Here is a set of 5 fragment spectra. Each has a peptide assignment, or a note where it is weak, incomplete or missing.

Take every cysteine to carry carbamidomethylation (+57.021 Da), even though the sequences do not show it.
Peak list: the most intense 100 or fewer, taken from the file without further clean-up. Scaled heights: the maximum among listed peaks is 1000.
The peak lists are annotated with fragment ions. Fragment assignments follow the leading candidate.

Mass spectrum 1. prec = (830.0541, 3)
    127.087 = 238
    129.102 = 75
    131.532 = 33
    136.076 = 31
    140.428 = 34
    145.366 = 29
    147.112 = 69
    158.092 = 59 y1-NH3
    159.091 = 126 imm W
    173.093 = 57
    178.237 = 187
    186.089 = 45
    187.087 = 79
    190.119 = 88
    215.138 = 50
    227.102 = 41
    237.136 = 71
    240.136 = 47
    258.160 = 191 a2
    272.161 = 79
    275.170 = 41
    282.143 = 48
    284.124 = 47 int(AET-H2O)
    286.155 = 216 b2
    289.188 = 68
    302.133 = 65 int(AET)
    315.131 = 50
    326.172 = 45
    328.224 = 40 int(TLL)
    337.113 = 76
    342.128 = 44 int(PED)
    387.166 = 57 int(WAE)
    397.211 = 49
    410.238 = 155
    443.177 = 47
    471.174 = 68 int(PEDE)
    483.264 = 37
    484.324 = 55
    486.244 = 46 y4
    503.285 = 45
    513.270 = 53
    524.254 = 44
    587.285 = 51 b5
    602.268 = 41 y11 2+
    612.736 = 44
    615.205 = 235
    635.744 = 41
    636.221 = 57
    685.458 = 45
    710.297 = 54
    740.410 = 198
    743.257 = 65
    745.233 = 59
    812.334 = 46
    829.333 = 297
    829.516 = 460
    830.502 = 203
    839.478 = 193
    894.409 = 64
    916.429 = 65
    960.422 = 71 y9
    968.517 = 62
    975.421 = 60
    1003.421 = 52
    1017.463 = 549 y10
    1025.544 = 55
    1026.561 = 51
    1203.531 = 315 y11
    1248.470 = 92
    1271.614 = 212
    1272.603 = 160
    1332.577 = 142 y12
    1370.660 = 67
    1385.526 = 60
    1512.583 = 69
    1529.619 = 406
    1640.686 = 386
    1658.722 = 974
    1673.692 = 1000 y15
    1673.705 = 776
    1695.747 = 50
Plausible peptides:
1) VWAETLLPEDEWGGGCVTSHSR via the M+2 peak - 90%
Formula: C108H160N30O36S | Cleavages seen: 8 of 21 | Order not shown by the fragments: V1-W2, A3-T5, P8-D10, G14-T18, S19-R22

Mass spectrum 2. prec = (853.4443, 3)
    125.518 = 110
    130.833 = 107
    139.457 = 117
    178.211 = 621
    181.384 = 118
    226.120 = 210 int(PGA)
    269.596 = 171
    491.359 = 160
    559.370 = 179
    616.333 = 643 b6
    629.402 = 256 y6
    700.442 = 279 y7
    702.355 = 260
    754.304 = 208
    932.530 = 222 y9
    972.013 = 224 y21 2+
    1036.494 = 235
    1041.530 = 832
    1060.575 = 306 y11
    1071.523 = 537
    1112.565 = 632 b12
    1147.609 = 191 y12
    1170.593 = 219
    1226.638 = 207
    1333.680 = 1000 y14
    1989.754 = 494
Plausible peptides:
1) TKGDTIPGAN[Deamidated]GVIGESGATMAALNALK - 90%
Formula: C108H184N30O39S | Cleavages seen: 8 of 26 | Order not shown by the fragments: T1-I6, P7-V12, G14-E15, G17-A18, T19-M20, A22-K27

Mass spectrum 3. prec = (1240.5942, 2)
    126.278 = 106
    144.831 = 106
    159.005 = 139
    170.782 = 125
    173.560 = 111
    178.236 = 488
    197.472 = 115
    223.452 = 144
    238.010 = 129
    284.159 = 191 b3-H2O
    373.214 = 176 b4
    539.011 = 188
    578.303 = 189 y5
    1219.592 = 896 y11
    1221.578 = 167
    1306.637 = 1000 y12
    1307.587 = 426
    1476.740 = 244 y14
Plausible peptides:
1) STLAQMNEQGISPNSETLSACLK via the M+1 peak - 60%

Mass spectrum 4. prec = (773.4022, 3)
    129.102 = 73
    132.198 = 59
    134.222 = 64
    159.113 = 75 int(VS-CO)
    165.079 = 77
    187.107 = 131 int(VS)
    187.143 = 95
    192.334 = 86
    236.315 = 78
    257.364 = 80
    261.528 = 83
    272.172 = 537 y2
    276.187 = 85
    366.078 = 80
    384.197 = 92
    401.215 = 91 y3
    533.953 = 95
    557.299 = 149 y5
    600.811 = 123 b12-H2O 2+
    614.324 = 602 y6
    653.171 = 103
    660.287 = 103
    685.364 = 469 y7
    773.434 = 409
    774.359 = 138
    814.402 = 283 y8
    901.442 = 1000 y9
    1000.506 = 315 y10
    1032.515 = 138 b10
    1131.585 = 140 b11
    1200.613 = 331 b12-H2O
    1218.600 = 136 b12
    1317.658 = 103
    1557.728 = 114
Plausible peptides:
1) KTVTELTDSGVSVVSEAGGVEPR via the M+1 peak - 99%
Formula: C97H165N27O38 | Cleavages seen: 11 of 22 | Organism: Trichoplusia ni | Order not shown by the fragments: K1-G10, G19-V20, P22-R23

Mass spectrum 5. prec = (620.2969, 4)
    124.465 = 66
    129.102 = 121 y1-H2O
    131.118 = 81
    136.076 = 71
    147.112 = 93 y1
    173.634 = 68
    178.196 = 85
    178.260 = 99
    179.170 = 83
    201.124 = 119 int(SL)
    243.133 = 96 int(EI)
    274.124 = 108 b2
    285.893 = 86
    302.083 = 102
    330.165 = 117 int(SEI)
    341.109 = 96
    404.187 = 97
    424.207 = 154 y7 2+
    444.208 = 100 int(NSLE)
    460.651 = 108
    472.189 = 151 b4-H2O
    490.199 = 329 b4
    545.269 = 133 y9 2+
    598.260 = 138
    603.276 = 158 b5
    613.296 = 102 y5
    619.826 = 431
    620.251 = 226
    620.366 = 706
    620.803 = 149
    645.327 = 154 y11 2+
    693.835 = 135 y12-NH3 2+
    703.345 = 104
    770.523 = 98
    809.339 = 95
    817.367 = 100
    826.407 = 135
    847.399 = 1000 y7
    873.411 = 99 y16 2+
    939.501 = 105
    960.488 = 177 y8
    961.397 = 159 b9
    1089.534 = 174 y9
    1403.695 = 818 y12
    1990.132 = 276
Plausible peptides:
1) LCSEIEGGDINSLELPHHAEEK via the M+1 peak - 99%
Formula: C104H165N29O39S | Cleavages seen: 12 of 21 | Organism: Trichoplusia ni | Order not shown by the fragments: L1-C2, S3-E4, G7-D9, S12-L13, P16-H17, H18-E21

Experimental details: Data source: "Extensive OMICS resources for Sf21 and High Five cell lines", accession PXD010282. Species listed for the study: Spodoptera frugiperda and Trichoplusia ni. Cleaved with trypsin. The peak lists were processed by MaxQuant, which moves fragments of known charge to their 1+ m/z.